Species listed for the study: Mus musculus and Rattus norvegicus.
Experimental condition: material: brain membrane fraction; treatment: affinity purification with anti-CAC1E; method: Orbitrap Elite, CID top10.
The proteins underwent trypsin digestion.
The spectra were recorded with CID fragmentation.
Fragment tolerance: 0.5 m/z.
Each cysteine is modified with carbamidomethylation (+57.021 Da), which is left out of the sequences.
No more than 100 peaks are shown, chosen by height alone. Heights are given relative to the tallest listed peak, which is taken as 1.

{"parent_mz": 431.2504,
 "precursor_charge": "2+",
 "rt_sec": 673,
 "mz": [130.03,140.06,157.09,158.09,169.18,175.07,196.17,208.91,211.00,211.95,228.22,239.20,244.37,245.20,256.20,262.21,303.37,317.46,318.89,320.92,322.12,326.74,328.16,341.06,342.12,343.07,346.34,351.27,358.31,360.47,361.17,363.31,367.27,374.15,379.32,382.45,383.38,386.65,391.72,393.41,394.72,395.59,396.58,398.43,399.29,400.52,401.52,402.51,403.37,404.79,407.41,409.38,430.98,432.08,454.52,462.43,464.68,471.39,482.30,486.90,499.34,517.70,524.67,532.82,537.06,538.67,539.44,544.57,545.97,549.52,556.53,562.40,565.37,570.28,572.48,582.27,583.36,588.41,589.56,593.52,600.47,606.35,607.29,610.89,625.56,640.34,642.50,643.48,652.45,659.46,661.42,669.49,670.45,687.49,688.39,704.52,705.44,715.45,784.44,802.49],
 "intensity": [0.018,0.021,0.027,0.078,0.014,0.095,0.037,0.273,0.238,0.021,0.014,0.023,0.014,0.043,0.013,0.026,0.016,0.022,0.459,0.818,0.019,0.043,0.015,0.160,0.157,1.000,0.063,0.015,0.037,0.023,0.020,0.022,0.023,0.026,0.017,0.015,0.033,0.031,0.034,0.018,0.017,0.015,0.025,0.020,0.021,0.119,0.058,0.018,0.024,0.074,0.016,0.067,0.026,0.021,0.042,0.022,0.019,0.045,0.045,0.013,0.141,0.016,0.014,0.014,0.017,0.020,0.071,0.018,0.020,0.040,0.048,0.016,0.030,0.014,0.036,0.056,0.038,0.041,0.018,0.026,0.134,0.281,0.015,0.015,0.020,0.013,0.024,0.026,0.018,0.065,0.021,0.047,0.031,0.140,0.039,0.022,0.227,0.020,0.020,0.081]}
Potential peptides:
* RVGSVTSR - very strong, 99%
Molecular formula: C34H64N14O12
Mass error: +4.0 ppm
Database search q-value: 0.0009
Peak annotations: 175.07 (y1), 262.21 (y2), 363.31 (y3), 462.43 (y4), 606.35 (y6), 705.44 (y7), 499.34 (b5), 600.47 (b6), 687.49 (b7), 158.09 (y1-NH3), 245.20 (y2-NH3), 588.41 (y6-H2O), 239.20 (b2-NH3), 482.30 (b5-NH3), 669.49 (b7-H2O), 589.56 (y6-H2O isotope), 607.29 (y6 isotope)